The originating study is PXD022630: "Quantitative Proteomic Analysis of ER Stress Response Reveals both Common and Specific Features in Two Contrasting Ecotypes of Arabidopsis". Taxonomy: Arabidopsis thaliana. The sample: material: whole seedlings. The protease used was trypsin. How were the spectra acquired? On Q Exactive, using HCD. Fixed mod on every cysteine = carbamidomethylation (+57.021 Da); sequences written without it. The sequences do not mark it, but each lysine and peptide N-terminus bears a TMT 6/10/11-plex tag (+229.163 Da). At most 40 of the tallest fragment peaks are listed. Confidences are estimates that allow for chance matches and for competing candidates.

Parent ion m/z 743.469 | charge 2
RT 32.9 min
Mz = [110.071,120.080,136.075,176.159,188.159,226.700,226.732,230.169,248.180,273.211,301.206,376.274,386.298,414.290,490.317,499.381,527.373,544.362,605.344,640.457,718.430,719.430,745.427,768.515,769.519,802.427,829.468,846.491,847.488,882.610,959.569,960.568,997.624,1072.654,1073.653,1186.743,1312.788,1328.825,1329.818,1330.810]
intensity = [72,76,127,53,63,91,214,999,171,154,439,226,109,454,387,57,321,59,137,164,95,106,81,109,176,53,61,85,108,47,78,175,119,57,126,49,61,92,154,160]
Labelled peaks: [(230.17, "whole tag"), (273.21, "a1"), (301.21, "b1"), (376.27, "y1"), (386.30, "a2"), (414.29, "b2"), (490.32, "y2"), (499.38, "a3"), (527.37, "b3"), (605.34, "y3"), (640.46, "b4"), (718.43, "y4"), (768.52, "b5"), (846.49, "y5"), (959.57, "y6"), (1072.65, "y7")]
ID: AIILQIDNK
Reliability: very strong, 99%
Explained intensity: 61%; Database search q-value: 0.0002; Neutral mass: 1484.923 Da; Residues the ladder does not order: none